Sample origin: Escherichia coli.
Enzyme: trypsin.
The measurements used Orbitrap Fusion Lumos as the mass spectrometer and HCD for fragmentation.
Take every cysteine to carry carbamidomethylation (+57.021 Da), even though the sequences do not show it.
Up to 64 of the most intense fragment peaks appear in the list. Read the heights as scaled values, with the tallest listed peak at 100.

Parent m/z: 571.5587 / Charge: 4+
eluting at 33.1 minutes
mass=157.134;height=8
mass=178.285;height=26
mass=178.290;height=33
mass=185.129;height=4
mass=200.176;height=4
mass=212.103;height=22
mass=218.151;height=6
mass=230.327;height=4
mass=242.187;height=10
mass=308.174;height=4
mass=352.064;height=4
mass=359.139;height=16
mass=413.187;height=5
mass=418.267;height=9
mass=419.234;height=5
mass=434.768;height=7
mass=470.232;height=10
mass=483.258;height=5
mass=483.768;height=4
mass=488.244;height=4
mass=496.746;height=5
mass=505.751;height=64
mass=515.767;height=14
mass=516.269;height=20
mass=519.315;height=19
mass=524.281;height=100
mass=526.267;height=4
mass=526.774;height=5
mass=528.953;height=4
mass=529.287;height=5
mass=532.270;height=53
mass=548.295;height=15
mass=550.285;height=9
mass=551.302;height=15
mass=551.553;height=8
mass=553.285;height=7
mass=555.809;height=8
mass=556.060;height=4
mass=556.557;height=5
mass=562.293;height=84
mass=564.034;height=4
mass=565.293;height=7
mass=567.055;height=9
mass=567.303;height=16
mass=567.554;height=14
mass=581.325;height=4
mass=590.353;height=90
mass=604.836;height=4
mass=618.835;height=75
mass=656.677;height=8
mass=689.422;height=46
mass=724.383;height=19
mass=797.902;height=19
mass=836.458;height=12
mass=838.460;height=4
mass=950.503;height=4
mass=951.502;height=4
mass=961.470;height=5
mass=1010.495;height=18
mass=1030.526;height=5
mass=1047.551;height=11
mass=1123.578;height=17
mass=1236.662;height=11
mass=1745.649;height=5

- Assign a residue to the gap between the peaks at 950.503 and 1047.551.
  Peak-to-peak difference 97.048; matches proline (P), residue mass 97.053.

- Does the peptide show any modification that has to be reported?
  Yes. Modification list: oxidation on M15.

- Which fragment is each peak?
  218.151 is y2 | 418.267 is y4 | 519.315 is y5 | 590.353 is y6 | 689.422 is y7 | 836.458 is y8 | 950.503 is y9 | 1047.551 is y10 | 524.281 is y10^2+ | 308.174 is b3 | 470.232 is b9^2+ | 1010.495 is b10 | 505.751 is b10^2+ | 1123.578 is b11 | 562.293 is b11^2+ | 1236.662 is b12 | 618.835 is b12^2+ | 724.383 is b14^2+ | 483.258 is b14^3+ | 797.902 is b15^2+ | 532.270 is b15^3+ | 565.293 is b16^3+ | 1030.526 is y10-17 | 515.767 is y10-17^2+ | 496.746 is b10-18^2+ | 553.285 is b11-18^2+ | 567.055 is precursor-18^4+ | 567.303 is precursor-17^4+ | 157.134 is int. AL-28 | 185.129 is int. AL | 212.103 is int. PN | 359.139 is int. PNM[+15.9949] | 567.554 is precursor-17^4+ 13C | 951.502 is y9 13C

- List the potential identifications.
  #1 AHVKGESTEALLPNM[+15.9949]VATSLAK, probability 0.99

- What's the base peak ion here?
  The peak at m/z 524.281 is y10^2+: the last 10 residues (PNMVATSLAK), charge 2+.

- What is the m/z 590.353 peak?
  That's y6 at m/z 590.353, in other words the last 6 residues (ATSLAK), charge 1+.